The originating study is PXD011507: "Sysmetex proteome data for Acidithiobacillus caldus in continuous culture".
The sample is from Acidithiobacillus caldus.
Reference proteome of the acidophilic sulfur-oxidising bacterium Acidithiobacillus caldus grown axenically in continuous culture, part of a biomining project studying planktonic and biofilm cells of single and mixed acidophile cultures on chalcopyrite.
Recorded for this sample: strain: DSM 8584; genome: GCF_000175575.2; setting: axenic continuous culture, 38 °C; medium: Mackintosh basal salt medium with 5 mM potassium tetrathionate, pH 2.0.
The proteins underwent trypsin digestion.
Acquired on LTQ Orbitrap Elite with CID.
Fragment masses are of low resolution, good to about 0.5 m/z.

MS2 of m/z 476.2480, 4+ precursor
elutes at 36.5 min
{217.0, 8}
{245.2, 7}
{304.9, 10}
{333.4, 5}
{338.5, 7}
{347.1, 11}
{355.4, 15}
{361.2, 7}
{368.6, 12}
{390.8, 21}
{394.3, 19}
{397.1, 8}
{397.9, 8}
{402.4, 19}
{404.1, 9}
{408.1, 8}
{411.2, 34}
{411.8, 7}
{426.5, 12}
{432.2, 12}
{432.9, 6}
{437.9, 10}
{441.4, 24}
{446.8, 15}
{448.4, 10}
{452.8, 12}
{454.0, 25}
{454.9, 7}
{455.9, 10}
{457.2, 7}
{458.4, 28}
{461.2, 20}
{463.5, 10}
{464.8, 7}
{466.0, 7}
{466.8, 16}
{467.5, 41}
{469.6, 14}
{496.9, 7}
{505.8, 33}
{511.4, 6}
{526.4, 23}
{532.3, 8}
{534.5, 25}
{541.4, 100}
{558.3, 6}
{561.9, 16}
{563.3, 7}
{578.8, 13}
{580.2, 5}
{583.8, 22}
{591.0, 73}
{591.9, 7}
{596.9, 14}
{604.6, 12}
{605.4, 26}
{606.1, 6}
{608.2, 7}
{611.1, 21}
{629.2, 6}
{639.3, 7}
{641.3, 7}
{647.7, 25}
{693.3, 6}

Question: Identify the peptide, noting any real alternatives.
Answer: QGHAADLQAETAAHNIVR [almost certain]

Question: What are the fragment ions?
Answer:
505.8  y9++
541.4  y10++
605.4  y11++
394.3  b4
580.2  b6
693.3  b7
411.2  b8++
446.8  b9++
511.4  b10++
561.9  b11++

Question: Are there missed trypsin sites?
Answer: No missed cleavages.